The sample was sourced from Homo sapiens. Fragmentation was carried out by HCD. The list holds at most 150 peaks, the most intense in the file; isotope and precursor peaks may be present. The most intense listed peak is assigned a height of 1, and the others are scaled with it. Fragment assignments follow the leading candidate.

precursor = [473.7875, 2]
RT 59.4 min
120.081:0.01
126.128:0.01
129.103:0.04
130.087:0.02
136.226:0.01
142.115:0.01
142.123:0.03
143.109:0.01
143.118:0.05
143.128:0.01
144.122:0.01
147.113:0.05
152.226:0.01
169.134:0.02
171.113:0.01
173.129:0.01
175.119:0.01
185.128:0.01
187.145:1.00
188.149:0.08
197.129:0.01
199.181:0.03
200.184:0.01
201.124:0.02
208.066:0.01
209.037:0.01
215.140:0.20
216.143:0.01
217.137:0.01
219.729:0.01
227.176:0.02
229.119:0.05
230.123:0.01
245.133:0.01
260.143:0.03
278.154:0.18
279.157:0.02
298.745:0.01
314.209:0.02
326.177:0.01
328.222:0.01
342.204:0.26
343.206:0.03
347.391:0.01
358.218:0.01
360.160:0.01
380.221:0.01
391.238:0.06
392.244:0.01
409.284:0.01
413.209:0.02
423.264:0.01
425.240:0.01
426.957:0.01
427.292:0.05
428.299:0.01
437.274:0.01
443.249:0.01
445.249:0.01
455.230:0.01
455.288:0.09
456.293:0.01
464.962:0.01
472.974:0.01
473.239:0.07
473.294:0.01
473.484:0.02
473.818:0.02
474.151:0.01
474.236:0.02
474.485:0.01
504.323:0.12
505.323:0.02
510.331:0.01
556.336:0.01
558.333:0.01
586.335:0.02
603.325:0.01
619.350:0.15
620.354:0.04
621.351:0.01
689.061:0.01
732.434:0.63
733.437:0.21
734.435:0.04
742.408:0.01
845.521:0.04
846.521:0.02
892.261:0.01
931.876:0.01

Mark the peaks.
| m/z | ion |
|---|---|
| 147.113 | y1 +K |
| 278.154 | y2 +M |
| 391.238 | y3 +I |
| 504.323 | y4 +L |
| 619.350 | y5 +D |
| 732.434 | y6 +L |
| 845.521 | y7 +L |
| 423.264 | y7^2+ |
| 215.140 | b2 +TL |
| 328.222 | b3 +L |
| 443.249 | b4 +D |
| 556.336 | b5 +L |
| 129.103 | y1-H2O |
| 130.087 | y1-NH3 |
| 260.143 | y2-H2O |
| 197.129 | b2-H2O |
| 425.240 | b4-H2O |
| 187.145 | a2 |
| 199.181 | internal LL-CO |
| 201.124 | internal LD-CO |
| 217.137 | internal IM-CO |
| 227.176 | internal LL |
| 229.119 | internal LD |
| 245.133 | internal IM |
| 342.204 | internal LLD |
| 358.218 | internal LIM |
| 455.288 | internal LLDL |
| 188.149 | a2 isotope |
| 200.184 | internal LL-CO isotope |
| 216.143 | b2 isotope |
| 230.123 | internal LD isotope |
| 279.157 | y2 isotope |
| 343.206 | internal LLD isotope |
| 392.244 | y3 isotope |
| 456.293 | internal LLDL isotope |
| 505.323 | y4 isotope |
| 620.354 | y5 isotope |
| 733.437 | y6 isotope |
| 734.435 | y6 2nd isotope |
| 846.521 | y7 isotope |

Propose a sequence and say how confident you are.
TLLDLIMK
Conf.: very high, 99%
Could also be: n/a

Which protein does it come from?
Ras-related protein Rab-27B (RAB27B, O00194), residues 176 to 183.